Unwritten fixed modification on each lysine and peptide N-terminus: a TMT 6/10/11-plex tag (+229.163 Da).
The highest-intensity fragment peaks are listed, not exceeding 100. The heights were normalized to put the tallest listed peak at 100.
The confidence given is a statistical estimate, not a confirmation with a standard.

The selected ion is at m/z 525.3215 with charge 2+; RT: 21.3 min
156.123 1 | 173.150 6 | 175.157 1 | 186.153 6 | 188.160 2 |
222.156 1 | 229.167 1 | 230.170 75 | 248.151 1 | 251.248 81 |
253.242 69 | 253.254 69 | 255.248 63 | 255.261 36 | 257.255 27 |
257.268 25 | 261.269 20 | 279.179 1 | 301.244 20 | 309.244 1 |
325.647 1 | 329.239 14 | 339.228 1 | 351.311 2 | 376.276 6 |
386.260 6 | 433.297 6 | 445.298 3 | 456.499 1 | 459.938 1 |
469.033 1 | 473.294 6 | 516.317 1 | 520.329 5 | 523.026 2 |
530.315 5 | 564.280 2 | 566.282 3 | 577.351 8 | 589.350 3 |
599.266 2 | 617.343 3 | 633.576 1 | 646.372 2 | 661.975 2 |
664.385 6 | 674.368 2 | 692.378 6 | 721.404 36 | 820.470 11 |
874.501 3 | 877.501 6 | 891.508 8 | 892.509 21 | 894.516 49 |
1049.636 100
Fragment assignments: 376.276 -> y1 | 433.297 -> y2 | 520.329 -> y3 | 577.351 -> y4 | 664.385 -> y5 | 721.404 -> y6 | 329.239 -> b1 | 386.260 -> b2 | 473.294 -> b3 | 530.315 -> b4 | 617.343 -> b5 | 674.368 -> b6 | 646.372 -> y5-H2O | 301.244 -> a1 | 445.298 -> a3 | 589.350 -> a5 | 516.317 -> precursor-H2O++ | 1049.636 -> precursor | 230.170 -> whole tag
Call: VGSGSGK
Conf.: almost certain, 99%
PTMs: only the fixed ones
Matched intensity: 36%
Cleavages seen: 6 of 6
Observed mass: 1048.628 Da
Order taken from the database: none

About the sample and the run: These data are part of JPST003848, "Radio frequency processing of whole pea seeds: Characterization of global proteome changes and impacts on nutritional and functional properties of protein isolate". Organism(s): Lathyrus oleraceus subsp. oleraceus. Recorded for this sample: material: seed protein isolate. Digestion protease: trypsin. Source instrument: Q Exactive.